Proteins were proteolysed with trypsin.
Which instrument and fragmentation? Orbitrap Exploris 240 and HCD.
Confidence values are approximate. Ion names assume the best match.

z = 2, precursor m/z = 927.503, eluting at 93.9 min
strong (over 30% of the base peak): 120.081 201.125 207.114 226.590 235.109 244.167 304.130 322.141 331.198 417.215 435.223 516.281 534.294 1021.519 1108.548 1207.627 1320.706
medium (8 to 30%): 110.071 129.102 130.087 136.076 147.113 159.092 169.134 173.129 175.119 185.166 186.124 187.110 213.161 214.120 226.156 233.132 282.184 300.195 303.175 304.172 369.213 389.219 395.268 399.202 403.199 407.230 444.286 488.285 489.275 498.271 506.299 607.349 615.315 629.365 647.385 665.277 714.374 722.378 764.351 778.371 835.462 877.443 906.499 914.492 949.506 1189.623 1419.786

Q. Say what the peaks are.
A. 120.081 is immonium F, 129.102 is y1-H2O+, 130.087 is y1-NH3+, 136.076 is immonium Y, 147.113 is y1+, 173.129 is int SL-CO, 185.166 is int LV-CO, 187.110 is int VS, 201.125 is int SL, 207.114 is a2+, 213.161 is int LV, 226.156 is y2-H2O+, 235.109 is b2+, 244.167 is y2+, 282.184 is int SLV-H2O, 300.195 is int SLV, 304.130 is b3-H2O+, 322.141 is b3+, 331.198 is y3+, 407.230 is a4+, 417.215 is b4-H2O+, 435.223 is b4+, 444.286 is y4+, 506.299 is a5+, 516.281 is b5-H2O+, 534.294 is b5+, 607.349 is y5+, 629.365 is b6-H2O+, 647.385 is b6+, 722.378 is y6+, 835.462 is y7+, 906.499 is y8+, 1021.519 is y9+, 1108.548 is y10+, 1189.623 is y11-H2O+, 1207.627 is y11+, 1320.706 is y12+, 1419.786 is y13+

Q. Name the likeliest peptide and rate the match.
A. SFSLVIVSDALDYLSPK
How sure: 99%

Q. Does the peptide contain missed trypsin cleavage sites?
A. Missed sites: 0.

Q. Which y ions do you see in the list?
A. y1, y2, y3, y4, y5, y6, y7, y8, y9, y10, y11, y12 and y13.

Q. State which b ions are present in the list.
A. b2, b3, b4, b5 and b6.